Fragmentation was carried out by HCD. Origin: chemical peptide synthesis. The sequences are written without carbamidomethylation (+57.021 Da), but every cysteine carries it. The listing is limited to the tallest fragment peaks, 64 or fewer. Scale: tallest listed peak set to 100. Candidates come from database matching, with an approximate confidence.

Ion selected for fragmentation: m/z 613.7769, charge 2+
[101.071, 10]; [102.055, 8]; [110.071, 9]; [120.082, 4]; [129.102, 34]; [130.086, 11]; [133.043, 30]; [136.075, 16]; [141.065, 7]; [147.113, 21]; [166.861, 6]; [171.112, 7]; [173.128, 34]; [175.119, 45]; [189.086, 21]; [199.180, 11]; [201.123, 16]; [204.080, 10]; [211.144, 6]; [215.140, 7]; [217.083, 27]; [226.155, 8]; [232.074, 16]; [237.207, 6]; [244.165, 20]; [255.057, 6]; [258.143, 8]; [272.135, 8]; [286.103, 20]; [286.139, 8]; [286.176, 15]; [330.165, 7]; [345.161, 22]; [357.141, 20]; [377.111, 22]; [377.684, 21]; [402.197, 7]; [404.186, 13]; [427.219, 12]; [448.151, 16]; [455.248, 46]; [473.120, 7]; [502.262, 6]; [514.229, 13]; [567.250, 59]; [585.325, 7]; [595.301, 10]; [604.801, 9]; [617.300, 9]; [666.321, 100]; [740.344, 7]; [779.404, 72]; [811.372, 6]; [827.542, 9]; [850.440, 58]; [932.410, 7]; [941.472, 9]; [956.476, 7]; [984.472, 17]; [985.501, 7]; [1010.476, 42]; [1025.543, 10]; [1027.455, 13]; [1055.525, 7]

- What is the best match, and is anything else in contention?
    SECAIVYNDR, near certain

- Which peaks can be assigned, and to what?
  102.055  imm E
133.043  imm C(cam)
136.075  imm Y
175.119  y1
189.086  a2
204.080  CA-CO internal
217.083  b2
232.074  CA internal
272.135  y2-H2O
345.161  CAI internal
377.111  b3
404.186  y3
448.151  b4
567.250  y4
666.321  y5
779.404  y6
850.440  y7
1010.476  y8

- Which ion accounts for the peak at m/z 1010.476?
  m/z 1010.476 corresponds to y8, i.e. the last 8 residues (CAIVYNDR), charge 1+.

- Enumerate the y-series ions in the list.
  y1, y3, y4, y5, y6, y7 and y8.